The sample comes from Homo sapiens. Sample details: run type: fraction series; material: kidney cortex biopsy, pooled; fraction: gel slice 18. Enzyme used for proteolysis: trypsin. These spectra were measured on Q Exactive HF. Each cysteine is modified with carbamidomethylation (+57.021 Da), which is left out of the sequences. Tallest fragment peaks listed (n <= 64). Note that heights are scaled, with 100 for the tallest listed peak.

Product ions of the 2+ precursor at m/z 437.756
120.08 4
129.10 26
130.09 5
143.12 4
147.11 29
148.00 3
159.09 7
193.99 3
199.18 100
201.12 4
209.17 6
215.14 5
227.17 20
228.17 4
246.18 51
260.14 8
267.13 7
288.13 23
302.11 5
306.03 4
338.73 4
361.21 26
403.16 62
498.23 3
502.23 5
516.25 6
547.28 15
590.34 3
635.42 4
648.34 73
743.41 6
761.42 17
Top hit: LLTWDVK [99%]
PTMs: none | Share of listed intensity explained: 92% | Bond coverage: 6 of 6 | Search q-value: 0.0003 | Source protein: Haloacid dehalogenase-like hydrolase domain-containing protein 3 (HDHD3, Q9BSH5) | Location: 9-15 | Residues the ladder does not order: none
What each peak is:
- y1-H2O, 129.10
- y1-NH3, 130.09
- y1, 147.11
- immonium W, 159.09
- a2, 199.18
- b2-H2O, 209.17
- int LT, 215.14
- b2, 227.17
- y2-H2O, 228.17
- y2, 246.18
- int TW-CO, 260.14
- int TW, 288.13
- int WD, 302.11
- y3, 361.21
- int TWD, 403.16
- int TWDV, 502.23
- int LTWD, 516.25
- y4, 547.28
- y5, 648.34
- y6-H2O, 743.41
- y6, 761.42